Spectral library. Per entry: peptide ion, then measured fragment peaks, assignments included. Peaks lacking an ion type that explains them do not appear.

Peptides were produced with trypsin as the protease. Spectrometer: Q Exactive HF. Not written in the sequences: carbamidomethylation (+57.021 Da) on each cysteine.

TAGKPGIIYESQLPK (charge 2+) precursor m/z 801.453
129.103 [100] = y1-H2O
130.087 [3] = y1-NH3
136.076 [9] = Y immonium
145.098 [11] = a2
147.113 [8] = y1
155.082 [5] = b2-H2O
173.093 [11] = b2
226.156 [9] = y2-H2O
230.114 [6] = b3
244.166 [48] = y2
257.161 [11] = internal-AGK
268.166 [9] = internal-PGI
340.199 [3] = b4-H2O
357.250 [5] = y3
358.210 [9] = b4
381.250 [6] = internal-PGII
455.262 [4] = b5
544.315 [3] = internal-PGIIY
572.341 [8] = y5
622.847 [7] = y11 2+
625.368 [4] = b7
673.360 [6] = internal-PGIIYE
686.898 [3] = y12 2+
701.384 [4] = y6
715.411 [6] = y13 2+
864.446 [10] = y7
977.533 [10] = y8
1147.644 [5] = y10
1227.665 [4] = y11-NH3
1244.691 [67] = y11
1358.732 [6] = b13
ID confidence: high

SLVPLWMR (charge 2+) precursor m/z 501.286
70.066 [36] = P immonium
72.082 [61] = V immonium
86.097 [28] = L/I immonium
104.053 [2] = M immonium
112.087 [2] = R-NH3 immonium
157.109 [1] = y1-H2O
158.092 [2] = y1-NH3
159.092 [8] = W immonium
169.134 [2] = internal-VP-CO
173.129 [98] = a2
175.119 [18] = y1
183.150 [19] = internal-PL-CO
197.129 [2] = internal-VP
201.124 [100] = b2
211.144 [12] = internal-PL
289.133 [3] = y2-NH3
300.196 [3] = b3
306.160 [5] = y2
318.127 [2] = internal-WM
351.692 [19] = y5 2+
397.223 [7] = internal-PLW
475.213 [6] = y3-NH3
492.239 [19] = y3
528.266 [2] = internal-PLWM
605.323 [14] = y4
685.347 [5] = y5-NH3
702.377 [86] = y5
801.445 [11] = y6
ID confidence: high

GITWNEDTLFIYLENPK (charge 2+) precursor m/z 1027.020
143.118 [35] = a2
147.113 [9] = y1
159.092 [100] = W immonium
171.113 [34] = b2
226.155 [11] = y2-H2O
227.139 [9] = y2-NH3
244.092 [15] = internal-NE
244.166 [56] = y2
254.150 [18] = b3-H2O
260.139 [47] = internal-TW-CO
270.124 [7] = internal-TW-H2O
272.161 [43] = b3
288.134 [45] = internal-TW
301.131 [12] = internal-WN
341.182 [17] = y3-NH3
357.178 [9] = internal-LEN
358.209 [49] = y3
359.120 [6] = internal-NED
402.177 [14] = internal-TWN
406.199 [6] = internal-YLE
424.223 [7] = internal-FIY
430.174 [6] = internal-WNE
440.230 [20] = b4-H2O
460.165 [6] = internal-NEDT
469.243 [7] = y4-H2O
477.235 [7] = internal-DTLF
487.253 [31] = y4
520.239 [7] = internal-YLEN
531.220 [7] = internal-TWNE
555.253 [17] = b5-NH3
600.336 [44] = y5
684.299 [8] = b6-NH3
701.333 [6] = b6
763.399 [80] = y6
876.484 [44] = y7
1023.552 [66] = y8
1136.637 [30] = y9
1237.685 [26] = y10
1352.710 [41] = y11
1463.740 [6] = y12-H2O
1481.755 [32] = y12
1578.772 [10] = y13-NH3
1595.800 [46] = y13
1781.877 [8] = y14
ID confidence: high

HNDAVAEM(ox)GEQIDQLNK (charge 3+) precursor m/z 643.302
147.113 [30] = y1
159.077 [7] = internal-DA-CO
187.071 [19] = internal-DA
201.088 [15] = internal-AE
205.065 [17] = internal-M(ox)G
244.093 [34] = internal-DQ
244.129 [11] = y2-NH3
252.110 [27] = b2
259.075 [12] = internal-EM(ox)-H2O
261.156 [46] = y2
277.085 [19] = internal-EM(ox)
301.115 [9] = internal-NDA
304.644 [8] = b6 2+
315.131 [17] = internal-GEQ
316.097 [8] = internal-EM(ox)G-H2O
330.112 [15] = internal-AEM(ox)-H2O
334.107 [15] = internal-EM(ox)G
348.124 [17] = internal-AEM(ox)
357.177 [22] = internal-QID
367.136 [19] = b3
374.239 [21] = y3
420.734 [8] = y7-H2O 2+
438.174 [50] = b4
502.300 [17] = y4
509.252 [24] = a5
537.243 [100] = b5
580.287 [8] = a6
591.258 [11] = b6-NH3
608.280 [79] = b6
617.328 [47] = y5
730.412 [36] = y6
737.323 [71] = b7
840.458 [9] = y7-H2O
841.447 [28] = y7-NH3
858.469 [29] = y7
884.363 [12] = b8
941.382 [13] = b9
1044.538 [26] = y9
1070.414 [10] = b10
1198.484 [8] = b11
ID confidence: high

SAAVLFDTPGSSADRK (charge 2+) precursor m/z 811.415
120.081 [5] = F immonium
129.103 [6] = y1-H2O
130.087 [3] = y1-NH3
131.082 [6] = a2
143.118 [9] = internal-AV-CO
147.113 [4] = y1
159.077 [28] = b2
171.113 [7] = internal-AV
185.165 [5] = internal-VL-CO
212.104 [3] = b3-H2O
213.160 [6] = internal-VL
230.114 [100] = b3
233.165 [3] = internal-LF-CO
242.150 [5] = internal-AAV
261.160 [4] = internal-LF
301.188 [28] = a4
303.214 [16] = y2
311.171 [7] = b4-H2O
329.183 [54] = b4
364.151 [3] = internal-FDT
376.187 [3] = internal-LFD
409.210 [4] = y8 2+
414.273 [6] = a5
424.255 [7] = b5-H2O
442.267 [14] = b5
459.737 [3] = y9 2+
477.234 [4] = internal-LFDT
576.312 [3] = y5
590.786 [3] = y11 2+
591.286 [3] = y11 2+ isotope
647.329 [7] = y12 2+
663.342 [3] = y6
696.862 [3] = y13 2+
720.362 [6] = y7
817.418 [54] = y8
918.466 [41] = y9
1015.480 [3] = y10-H2O
1033.493 [31] = y10
1162.546 [5] = y11-H2O
1180.562 [53] = y11
1275.630 [2] = y12-H2O
1276.625 [4] = y12-NH3
1293.646 [34] = y12
1392.723 [4] = y13
ID confidence: high

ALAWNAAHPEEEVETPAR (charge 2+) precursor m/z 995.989
157.134 [4] = a2
159.092 [18] = W immonium
175.119 [7] = y1
185.129 [8] = b2
209.104 [3] = internal-AH
230.130 [3] = internal-AW-CO
256.166 [10] = b3
258.124 [4] = internal-AW
280.141 [3] = internal-AAH
301.131 [4] = internal-WN
326.184 [6] = y3-NH3
343.210 [9] = y3
372.167 [7] = internal-AWN
394.184 [3] = internal-NAAH
414.252 [4] = a4
442.247 [4] = b4
443.202 [5] = internal-AWNA
444.258 [17] = y4
539.263 [4] = b5-NH3
556.288 [5] = b5
573.302 [4] = y5
578.779 [3] = y10 2+
610.302 [5] = b6-NH3
627.327 [9] = b6
638.305 [6] = y11-H2O 2+
647.309 [10] = y11 2+
651.302 [3] = b12-H2O 2+
672.370 [6] = y6
681.338 [7] = b7-NH3
698.363 [7] = b7
718.344 [4] = y13 2+
718.846 [4] = y13 2+ isotope
775.366 [6] = y14 2+
801.414 [5] = y7
807.428 [14] = a8
818.399 [4] = b8-NH3
835.423 [24] = b8
868.408 [8] = y15 2+
903.925 [6] = y16 2+
904.428 [8] = y16 2+ isotope
930.452 [6] = y8
987.477 [8] = prec-NH3 2+
1059.490 [5] = y9
1156.550 [100] = y10
1293.609 [31] = y11
1319.606 [2] = b12
1364.648 [18] = y12
1435.683 [10] = y13
1549.725 [11] = y14
ID confidence: high